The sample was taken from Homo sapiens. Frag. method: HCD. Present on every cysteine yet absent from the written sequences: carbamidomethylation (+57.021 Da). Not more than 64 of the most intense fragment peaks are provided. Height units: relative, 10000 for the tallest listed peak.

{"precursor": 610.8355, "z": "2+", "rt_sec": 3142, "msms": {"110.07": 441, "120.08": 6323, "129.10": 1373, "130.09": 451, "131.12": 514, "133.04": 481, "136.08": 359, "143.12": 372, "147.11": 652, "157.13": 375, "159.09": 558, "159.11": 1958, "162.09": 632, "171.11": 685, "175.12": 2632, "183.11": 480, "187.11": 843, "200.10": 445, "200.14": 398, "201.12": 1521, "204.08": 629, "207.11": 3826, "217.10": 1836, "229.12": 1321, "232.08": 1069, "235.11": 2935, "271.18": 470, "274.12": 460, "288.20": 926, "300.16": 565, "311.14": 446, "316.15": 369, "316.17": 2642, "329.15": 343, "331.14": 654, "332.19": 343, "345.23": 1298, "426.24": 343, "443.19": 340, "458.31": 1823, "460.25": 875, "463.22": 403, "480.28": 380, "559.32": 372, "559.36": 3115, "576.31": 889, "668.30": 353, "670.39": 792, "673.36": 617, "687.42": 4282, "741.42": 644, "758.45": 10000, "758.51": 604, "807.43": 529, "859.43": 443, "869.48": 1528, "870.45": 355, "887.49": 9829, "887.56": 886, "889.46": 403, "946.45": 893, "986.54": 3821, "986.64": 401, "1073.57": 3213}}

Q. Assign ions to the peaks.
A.
120.08,imm(F)
143.12,internal GI-CO
159.11,internal SV-CO
171.11,internal GI
175.12,y1
187.11,internal SV
200.10,internal AQ
201.12,internal VE-CO
207.11,a2
217.10,b2-H2O
229.12,internal VE
235.11,b2
271.18,y2-NH3
288.20,y2
300.16,internal VEA
311.14,internal EAQ-H2O
316.15,internal SVE
316.17,b3-H2O
329.15,internal EAQ
458.31,y4
463.22,b4
559.36,y5
670.39,y6-NH3
687.42,y6
758.45,y7
869.48,y8-H2O
887.49,y8

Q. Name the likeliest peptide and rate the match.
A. FSVEAQTGIIR
Reliability: 0.99
Close rivals: -

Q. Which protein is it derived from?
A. Cadherin-11 (CDH11, P55287), residues 208 to 218.

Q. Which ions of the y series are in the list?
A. y1, y2, y4, y5, y6, y7 and y8.